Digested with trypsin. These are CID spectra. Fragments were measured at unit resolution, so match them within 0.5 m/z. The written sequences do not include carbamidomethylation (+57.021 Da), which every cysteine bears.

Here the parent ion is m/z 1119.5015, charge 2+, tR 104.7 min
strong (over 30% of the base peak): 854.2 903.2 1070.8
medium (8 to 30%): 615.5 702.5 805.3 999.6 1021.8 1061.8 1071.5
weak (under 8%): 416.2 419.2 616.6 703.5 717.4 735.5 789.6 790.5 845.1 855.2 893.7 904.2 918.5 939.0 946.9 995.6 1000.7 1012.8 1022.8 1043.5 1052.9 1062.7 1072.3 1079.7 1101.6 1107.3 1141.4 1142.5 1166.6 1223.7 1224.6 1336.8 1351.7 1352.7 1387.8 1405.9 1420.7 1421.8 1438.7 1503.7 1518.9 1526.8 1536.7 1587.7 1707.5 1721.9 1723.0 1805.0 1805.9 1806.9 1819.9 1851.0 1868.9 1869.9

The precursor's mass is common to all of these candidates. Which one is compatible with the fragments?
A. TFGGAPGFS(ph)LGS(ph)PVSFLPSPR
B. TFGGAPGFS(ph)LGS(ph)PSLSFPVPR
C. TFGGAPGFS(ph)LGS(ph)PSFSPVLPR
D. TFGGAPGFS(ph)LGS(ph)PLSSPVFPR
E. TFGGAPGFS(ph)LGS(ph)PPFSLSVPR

D; TFGGAPGFS(ph)LGS(ph)PLSSPVFPR.

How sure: 85%
Other contenders: TFGGAPGFS(ph)LGSPLS(ph)SPVFPR [10%]
Fragment matches (first sequence):
mz,ion
416.2,b5-18
419.2,y3
615.5,y5
616.6,y5 M+1
702.5,y6
717.4,b8-18
735.5,b8
789.6,y7
790.5,y7 M+1
805.3,y15-98(2+)
854.2,y16-98(2+) or y15(2+)
903.2,y16(2+)
995.6,y19(2+)
999.6,y9
1000.7,y9 M+1
1070.8,precursor-98(2+)
1141.4,b12-98
1142.5,b12-98 M+1
1166.6,y10
1223.7,y11
1224.6,y11 M+1
1336.8,y12
1351.7,b14-98
1352.7,b14-98 M+1
1405.9,y13-98
1421.8,a14
1438.7,b15-98
1503.7,y13
1536.7,b15
1721.9,b18-98
1723.0,b18-98 M+1
1805.0,y16
1819.9,b18
1868.9,b19-98
1869.9,b19-98 M+1